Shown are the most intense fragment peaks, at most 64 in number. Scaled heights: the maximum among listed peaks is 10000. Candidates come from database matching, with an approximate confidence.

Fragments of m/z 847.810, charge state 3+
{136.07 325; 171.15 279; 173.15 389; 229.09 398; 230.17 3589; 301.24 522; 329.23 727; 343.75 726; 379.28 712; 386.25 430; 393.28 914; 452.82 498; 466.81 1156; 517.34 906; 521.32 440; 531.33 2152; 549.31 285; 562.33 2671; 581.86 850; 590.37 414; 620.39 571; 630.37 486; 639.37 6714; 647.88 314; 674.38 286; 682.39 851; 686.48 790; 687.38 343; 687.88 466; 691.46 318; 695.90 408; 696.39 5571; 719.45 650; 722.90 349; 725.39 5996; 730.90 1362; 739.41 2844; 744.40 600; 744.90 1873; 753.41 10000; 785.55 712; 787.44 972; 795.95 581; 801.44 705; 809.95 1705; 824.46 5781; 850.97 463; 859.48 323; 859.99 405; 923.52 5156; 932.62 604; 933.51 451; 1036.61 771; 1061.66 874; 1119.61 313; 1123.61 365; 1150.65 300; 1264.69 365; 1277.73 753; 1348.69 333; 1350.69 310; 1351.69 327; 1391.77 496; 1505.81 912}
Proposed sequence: [TMT6plex]-VK[TMT6plex]VFETDNNIVVYK[TMT6plex]GE (confidence 0.99)
Modified residues: a TMT 6/10/11-plex tag on the N-terminus, a TMT 6/10/11-plex tag on K2 and a TMT 6/10/11-plex tag on K14; Formula: C108[13C]12H192N23[15N]3O33; Intensity explained: 83%; Organism: Mus musculus
Fragment ions:
{136.07 325 = immonium Y; 171.15 279 = unassigned; 173.15 389 = unassigned; 229.09 398 = internal-NN; 230.17 3589 = intact tag; 301.24 522 = a1; 329.23 727 = b1; 343.75 726 = b2++; 379.28 712 = unassigned; 386.25 430 = unassigned; 393.28 914 = b3++; 452.82 498 = unassigned; 466.81 1156 = b4++; 517.34 906 = unassigned; 521.32 440 = internal-YK[TMT6plex]; 531.33 2152 = b5++; 549.31 285 = unassigned; 562.33 2671 = y3; 581.86 850 = b6++; 590.37 414 = unassigned; 620.39 571 = internal-VYK[TMT6plex]; 630.37 486 = b7-H2O++; 639.37 6714 = b7++; 647.88 314 = unassigned; 674.38 286 = unassigned; 682.39 851 = unassigned; 686.48 790 = b2; 687.38 343 = b8-H2O++; 687.88 466 = b8-NH3++; 691.46 318 = unassigned; 695.90 408 = unassigned; 696.39 5571 = b8++; 719.45 650 = internal-VVYK[TMT6plex]; 722.90 349 = unassigned; 725.39 5996 = y4; 730.90 1362 = unassigned; 739.41 2844 = unassigned; 744.40 600 = b9-H2O++; 744.90 1873 = b9-NH3++; 753.41 10000 = b9++; 785.55 712 = b3; 787.44 972 = unassigned; 795.95 581 = unassigned; 801.44 705 = b10-NH3++; 809.95 1705 = b10++; 824.46 5781 = y5; 850.97 463 = b11-NH3++; 859.48 323 = b11++; 859.99 405 = b11++ M+1; 923.52 5156 = y6; 932.62 604 = b4; 933.51 451 = unassigned; 1036.61 771 = y7; 1061.66 874 = b5; 1119.61 313 = unassigned; 1123.61 365 = unassigned; 1150.65 300 = y8; 1264.69 365 = y9; 1277.73 753 = b7; 1348.69 333 = unassigned; 1350.69 310 = unassigned; 1351.69 327 = unassigned; 1391.77 496 = b8; 1505.81 912 = b9}

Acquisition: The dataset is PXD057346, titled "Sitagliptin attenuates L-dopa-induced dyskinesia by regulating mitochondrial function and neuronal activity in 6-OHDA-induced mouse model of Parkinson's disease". The sample analysed here came from Mus musculus. Sample conditions: run type: fraction series; material: striatum; mixed conditions: vehicle + L-dopa and sitagliptin + L-dopa; fraction: fraction 11. Digestion: trypsin. Acquired on Orbitrap Exploris 240 with HCD.